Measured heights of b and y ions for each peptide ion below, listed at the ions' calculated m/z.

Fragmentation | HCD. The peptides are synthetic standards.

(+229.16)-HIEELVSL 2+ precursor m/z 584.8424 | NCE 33
<peaks>
110.071:1 [Imm-H]
132.102:11 [y1]
219.134:44 [y2]
318.202:2 [y3]
367.229:9 [b1]
369.703:100 [b4^2]
426.245:62 [b5^2]
475.779:4 [b6^2]
480.313:9 [b2]
519.295:6 [b7^2]
609.356:9 [b3]
738.398:59 [b4]
851.482:64 [b5]
950.551:22 [b6]
1037.583:2 [b7]
</peaks>

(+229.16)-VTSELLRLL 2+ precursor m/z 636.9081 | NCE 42
<peaks>
132.102:4 [y1]
245.186:10 [y2]
329.239:33 [b1]
401.287:10 [y3]
430.286:15 [b2]
514.371:8 [y4]
514.819:39 [b7^2]
517.318:15 [b3]
571.361:4 [b8^2]
627.455:23 [y5]
646.361:100 [b4]
756.498:4 [y6]
759.445:78 [b5]
843.530:13 [y7]
872.529:22 [b6]
944.578:34 [y8]
</peaks>

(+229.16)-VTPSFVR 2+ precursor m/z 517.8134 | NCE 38
<peaks>
175.119:100 [y1]
274.187:5 [y2]
329.239:38 [b1]
421.256:3 [y3]
430.286:38 [b2]
508.288:3 [y4]
605.341:27 [y5]
614.371:46 [b4]
706.388:29 [y6]
761.440:57 [b5]
860.508:14 [b6]
</peaks>

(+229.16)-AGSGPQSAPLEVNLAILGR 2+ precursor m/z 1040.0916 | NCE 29
<peaks>
175.119:9 [y1]
232.140:9 [y2]
301.207:28 [b1]
345.224:13 [y3]
358.229:13 [b2]
445.261:30 [b3]
458.309:8 [y4]
502.282:31 [b4]
529.346:8 [y5]
599.335:3 [b5]
642.430:7 [y6]
727.394:22 [b6]
756.473:14 [y7]
789.454:2 [y15^2]
814.426:31 [b7]
855.541:24 [y8]
885.463:96 [b8]
889.992:3 [y18^2]
984.584:8 [y9]
1095.600:10 [b10]
1097.668:5 [y10]
1194.720:100 [y11]
1224.642:25 [b11]
1265.758:29 [y12]
1323.711:11 [b12]
1352.790:30 [y13]
1437.754:9 [b13]
1480.848:4 [y14]
1550.838:8 [b14]
1577.901:34 [y15]
1621.875:12 [b15]
1634.922:25 [y16]
1721.954:9 [y17]
1734.959:9 [b16]
1778.976:25 [y18]
1848.043:4 [b17]
1905.064:8 [b18]
</peaks>

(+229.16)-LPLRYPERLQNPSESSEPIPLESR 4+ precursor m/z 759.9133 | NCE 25
<peaks>
175.119:6 [y1]
262.151:44 [y2]
301.169:41 [y5^2]
343.254:4 [b1]
355.250:17 [b4^2]
391.194:4 [y3]
406.237:18 [y7^2]
436.781:5 [b5^2]
499.303:1 [b10^3]
504.278:2 [y4]
537.317:11 [b11^3]
549.829:4 [b7^2]
598.679:6 [b13^3]
601.330:100 [y5]
641.693:19 [b14^3]
670.704:6 [b15^3]
699.715:11 [b16^3]
714.414:7 [y6]
722.366:1 [y19^3]
742.729:100 [b17^3]
775.080:29 [b18^3]
805.472:2 [b11^2]
811.467:75 [y7]
812.774:34 [b19^3]
845.125:2 [b20^3]
882.820:2 [b21^3]
898.800:1 [y23^3]
925.834:11 [b22^3]
940.510:6 [y8]
962.036:3 [b14^2]
1005.552:2 [b15^2]
1027.542:4 [y9]
1049.068:3 [b16^2]
1083.045:2 [y19^2]
1113.589:26 [b17^2]
1114.574:37 [y10]
1164.577:3 [y20^2]
1218.658:9 [b19^2]
1427.701:1 [y13]
</peaks>

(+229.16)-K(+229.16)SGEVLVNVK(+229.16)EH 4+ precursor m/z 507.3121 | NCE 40
<peaks>
156.077:47 [y1]
285.119:6 [y2]
294.218:3 [b1^2]
321.692:2 [y3^2]
337.734:2 [b2^2]
366.244:5 [b3^2]
371.226:2 [y4^2]
428.248:2 [y5^2]
430.766:100 [b4^2]
477.782:1 [y6^2]
480.300:100 [b5^2]
536.842:89 [b6^2]
581.376:16 [b10^3]
586.376:29 [b7^2]
624.391:8 [b11^3]
642.377:14 [y3]
643.398:24 [b8^2]
692.932:3 [b9^2]
741.446:4 [y4]
855.489:6 [y5]
860.524:7 [b4]
954.557:2 [y6]
959.593:6 [b5]
1072.677:3 [b6]
</peaks>

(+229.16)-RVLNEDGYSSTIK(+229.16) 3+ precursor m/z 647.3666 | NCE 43
<peaks>
193.639:11 [b1^2]
243.174:3 [b2^2]
245.184:1 [y2^2]
299.716:3 [b3^2]
356.737:10 [b4^2]
376.276:100 [y1]
386.271:11 [b1]
421.258:13 [b5^2]
478.772:77 [b6^2]
489.360:38 [y2]
507.283:30 [b7^2]
588.814:7 [b8^2]
590.407:17 [y3]
598.424:3 [b3]
632.330:5 [b9^2]
675.846:2 [b10^2]
677.440:16 [y4]
712.467:4 [b4]
764.472:14 [y5]
841.509:3 [b5]
927.535:1 [y6]
956.536:14 [b6]
984.556:2 [y7]
1013.558:9 [b7]
1176.621:1 [b8]
</peaks>

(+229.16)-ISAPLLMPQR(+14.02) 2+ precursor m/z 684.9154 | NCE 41
<peaks>
189.135:100 [y1]
317.193:4 [y2]
343.254:68 [b1]
414.246:29 [y3]
430.286:77 [b2]
501.323:88 [b3]
545.286:12 [y4]
598.376:20 [b4]
658.370:7 [y5]
711.460:97 [b5]
771.455:4 [y6]
824.544:50 [b6]
868.507:26 [y7]
939.544:12 [y8]
955.585:13 [b7]
1026.576:33 [y9]
</peaks>

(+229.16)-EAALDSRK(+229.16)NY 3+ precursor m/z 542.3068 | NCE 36
<peaks>
359.213:7 [b1]
430.250:6 [b2]
448.761:100 [y5^2]
486.769:1 [b7^2]
501.287:14 [b3]
614.371:6 [b4]
633.854:4 [y9^2]
653.382:6 [y3]
729.398:45 [b5]
</peaks>

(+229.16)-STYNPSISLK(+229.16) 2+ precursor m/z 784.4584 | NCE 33
<peaks>
317.202:26 [b1]
376.276:50 [y1]
418.250:30 [b2]
437.284:2 [y6^2]
489.360:21 [y2]
576.392:56 [y3]
581.313:39 [b3]
689.476:14 [y4]
695.356:100 [b4]
792.409:5 [b5]
873.561:100 [y6]
879.441:14 [b6]
987.604:27 [y7]
992.525:19 [b7]
1079.557:11 [b8]
1150.667:12 [y8]
1251.715:11 [y9]
</peaks>